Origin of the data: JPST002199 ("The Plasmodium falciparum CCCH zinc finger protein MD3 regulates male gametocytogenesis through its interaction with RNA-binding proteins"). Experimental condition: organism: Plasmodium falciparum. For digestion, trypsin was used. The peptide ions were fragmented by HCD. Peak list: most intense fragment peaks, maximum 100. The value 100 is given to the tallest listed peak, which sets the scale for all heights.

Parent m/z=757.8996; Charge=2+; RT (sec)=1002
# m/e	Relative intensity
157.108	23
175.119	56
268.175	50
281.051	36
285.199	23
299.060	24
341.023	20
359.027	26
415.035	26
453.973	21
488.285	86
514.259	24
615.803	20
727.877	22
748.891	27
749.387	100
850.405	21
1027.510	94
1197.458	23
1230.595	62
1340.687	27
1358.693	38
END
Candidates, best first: {"RKPSEINSDIAER": 0.90}
PTMs: none
Chemical formula: C62H107N21O23
Monoisotopic mass: 1513.7849 Da
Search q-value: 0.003
Order not fixed by the main ion series: P3-D9, I10-E12
Assignments:
ion	m/z
y(1)-H2O	157.108
y(1)	175.119
b(2)-NH3	268.175
b(2)	285.199
y(4)	488.285
b(9)^2+	514.259
y(11)^2+	615.803
precursor-H2O^2+	748.891
precursor-NH3^2+	749.387
b(9)	1027.510
y(11)	1230.595
b(12)	1340.687
y(12)	1358.693